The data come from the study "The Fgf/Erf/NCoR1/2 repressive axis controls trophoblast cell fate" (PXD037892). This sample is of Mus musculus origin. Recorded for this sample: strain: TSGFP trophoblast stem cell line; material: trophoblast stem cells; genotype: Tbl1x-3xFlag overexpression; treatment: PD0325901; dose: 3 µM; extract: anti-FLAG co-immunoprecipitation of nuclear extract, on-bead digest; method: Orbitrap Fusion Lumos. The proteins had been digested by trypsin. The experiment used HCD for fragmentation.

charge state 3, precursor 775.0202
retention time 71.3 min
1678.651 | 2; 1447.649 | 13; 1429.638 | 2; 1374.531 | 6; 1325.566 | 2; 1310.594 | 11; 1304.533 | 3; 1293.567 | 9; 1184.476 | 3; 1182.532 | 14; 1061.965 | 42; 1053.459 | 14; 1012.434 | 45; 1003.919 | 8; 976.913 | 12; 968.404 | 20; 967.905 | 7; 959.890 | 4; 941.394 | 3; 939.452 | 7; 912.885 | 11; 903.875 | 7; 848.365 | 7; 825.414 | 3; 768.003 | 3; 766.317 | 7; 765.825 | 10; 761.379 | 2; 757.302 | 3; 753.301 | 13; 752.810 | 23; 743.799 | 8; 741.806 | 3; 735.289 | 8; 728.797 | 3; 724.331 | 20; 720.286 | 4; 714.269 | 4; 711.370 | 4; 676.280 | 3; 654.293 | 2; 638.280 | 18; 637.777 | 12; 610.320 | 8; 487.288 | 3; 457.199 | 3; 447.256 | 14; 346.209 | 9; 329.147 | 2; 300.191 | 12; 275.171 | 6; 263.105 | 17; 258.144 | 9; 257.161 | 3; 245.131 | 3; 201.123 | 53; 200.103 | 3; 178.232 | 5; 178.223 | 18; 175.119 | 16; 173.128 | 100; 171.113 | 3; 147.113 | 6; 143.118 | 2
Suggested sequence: TVVAQEC[+45.9877]VHQNENNTYTAQK (99%)
Molecular formula: C95H151N29O35S2; Share of listed intensity explained: 70%; Bond coverage: 16 of 19; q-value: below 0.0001; Source protein: NEDD4-binding protein 2-like 2 (N4bp2, F8VQG7); Residues: 1479-1498; Taxon: Mus musculus; Neutral mass: 2322.039 Da
Peak labels: 147.113: y1; 275.171: y2; 346.209: y3; 447.256: y4; 610.320: y5; 711.370: y6; 825.414: y7; 939.452: y8; 1182.532: y10; 1310.594: y11; 1447.649: y12; 724.331: y12(2+); 848.365: y14(2+); 912.885: y15(2+); 976.913: y16(2+); 1012.434: y17(2+); 1061.965: y18(2+); 201.123: b2; 300.191: b3; 257.161: y2-H2O; 258.144: y2-NH3; 1293.567: y11-NH3; 1429.638: y12-H2O; 903.875: y15-H2O(2+); 967.905: y16-H2O(2+); 968.404: y16-NH3(2+); 1003.919: y17-NH3(2+); 1053.459: y18-NH3(2+); 173.128: a2; 143.118: internal VA-CO; 171.113: internal VA; 200.103: internal AQ; 329.147: internal AQE